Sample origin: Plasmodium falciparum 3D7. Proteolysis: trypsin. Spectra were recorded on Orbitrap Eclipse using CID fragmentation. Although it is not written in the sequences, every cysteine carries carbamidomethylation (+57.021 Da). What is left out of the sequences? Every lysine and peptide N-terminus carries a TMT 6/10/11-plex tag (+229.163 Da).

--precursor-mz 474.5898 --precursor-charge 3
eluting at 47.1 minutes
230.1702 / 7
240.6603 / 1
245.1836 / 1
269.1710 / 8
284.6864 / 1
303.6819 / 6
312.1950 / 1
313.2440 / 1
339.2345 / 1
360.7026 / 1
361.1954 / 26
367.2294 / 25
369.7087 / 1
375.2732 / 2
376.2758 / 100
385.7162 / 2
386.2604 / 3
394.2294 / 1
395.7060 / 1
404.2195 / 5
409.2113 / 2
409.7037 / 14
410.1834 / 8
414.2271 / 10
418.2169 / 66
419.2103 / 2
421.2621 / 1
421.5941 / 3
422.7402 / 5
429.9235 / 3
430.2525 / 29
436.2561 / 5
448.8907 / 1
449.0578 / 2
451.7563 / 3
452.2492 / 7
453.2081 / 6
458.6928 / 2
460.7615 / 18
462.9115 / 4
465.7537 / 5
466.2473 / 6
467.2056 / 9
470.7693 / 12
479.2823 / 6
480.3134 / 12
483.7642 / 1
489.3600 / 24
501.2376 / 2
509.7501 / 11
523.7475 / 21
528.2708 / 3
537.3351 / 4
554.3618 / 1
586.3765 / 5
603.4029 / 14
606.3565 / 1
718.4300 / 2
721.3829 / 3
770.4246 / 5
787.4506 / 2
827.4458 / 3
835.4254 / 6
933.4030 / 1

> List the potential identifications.
HIGS(+79.97)DNLK - 99%

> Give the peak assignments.
whole tag (230.1702) | b(2)++ (240.6603) | y(2)++ (245.1836) | b(3)++ (269.1710) | b(4)-H3PO4++ (303.6819) | a(1) (339.2345) | b(5)-H3PO4++ (361.1954) | b(1) (367.2294) | y(1) (376.2758) | y(5)-H3PO4++ (394.2294) | b(5)++ (410.1834) | b(6)-H3PO4++ (418.2169) | y(6)-H3PO4++ (422.7402) | b(6)-NH3++ (458.6928) | b(6)++ (467.2056) | y(7)-H3PO4++ (479.2823) | b(2) (480.3134) | y(2) (489.3600) | b(7)++ (523.7475) | y(7)++ (528.2708) | b(3) (537.3351) | y(3)-NH3 (586.3765) | y(3) (603.4029) | b(4)-H3PO4 (606.3565) | y(4) (718.4300) | b(5)-H3PO4 (721.3829) | y(5)-H3PO4 (787.4506) | b(6)-H3PO4 (835.4254) | b(6) (933.4030)